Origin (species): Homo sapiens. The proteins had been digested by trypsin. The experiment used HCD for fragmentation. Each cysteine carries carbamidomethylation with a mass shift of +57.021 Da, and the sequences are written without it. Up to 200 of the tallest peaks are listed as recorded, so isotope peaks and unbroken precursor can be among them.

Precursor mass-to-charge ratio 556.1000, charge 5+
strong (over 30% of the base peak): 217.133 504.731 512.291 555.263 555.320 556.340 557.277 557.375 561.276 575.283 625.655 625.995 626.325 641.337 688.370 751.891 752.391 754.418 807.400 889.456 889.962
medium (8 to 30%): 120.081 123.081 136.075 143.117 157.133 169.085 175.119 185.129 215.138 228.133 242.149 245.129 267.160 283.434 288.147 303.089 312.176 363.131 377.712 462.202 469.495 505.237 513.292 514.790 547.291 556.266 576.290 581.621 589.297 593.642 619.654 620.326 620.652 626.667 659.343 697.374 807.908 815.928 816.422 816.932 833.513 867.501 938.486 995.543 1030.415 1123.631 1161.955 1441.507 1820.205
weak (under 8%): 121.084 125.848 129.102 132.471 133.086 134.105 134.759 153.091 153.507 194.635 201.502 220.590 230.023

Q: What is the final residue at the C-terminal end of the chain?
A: Arginine (R)

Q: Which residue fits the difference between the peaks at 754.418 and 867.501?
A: The gap equals 113.083 and corresponds to leucine or isoleucine (L/I), which has a residue mass of 113.084.

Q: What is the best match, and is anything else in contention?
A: VSQM[Oxidation]LILTPFQGQGHGAQLLETVHR
Confidence: 0.99

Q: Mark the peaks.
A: 120.081: immonium F, 175.119: y1, 215.138: int(LT), 217.133: int(PF-28), 242.149: int(QL), 245.129: int(PF), 312.176: y2, 363.131: int(SQM[Oxidation]), 377.712: y6^2, 462.202: b4, 512.291: y4, 513.292: y4 isotope, 547.291: a5, 575.283: b5, 576.290: b5 isotope, 625.655: y17^3, 625.995: y17^3 isotope, 626.325: y17^3 2nd isotope, 641.337: y5, 659.343: y12^2, 688.370: b6, 751.891: y14^2, 752.391: y14^2 isotope, 754.418: y6, 807.400: y15-17^2, 807.908: y15-17^2 isotope, 815.928: y15^2, 816.422: y15^2 isotope, 867.501: y7, 889.456: y16^2, 889.962: y16^2 isotope, 1123.631: y10

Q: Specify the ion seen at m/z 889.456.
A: The peak at m/z 889.456 comes from y16^2, that is, the last 16 residues (FQGQGHGAQLLETVHR), charge 2+.

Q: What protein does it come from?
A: Histone acetyltransferase type B catalytic subunit (HAT1, O14929), residues 238 to 262.

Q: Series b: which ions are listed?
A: b4, b5 and b6.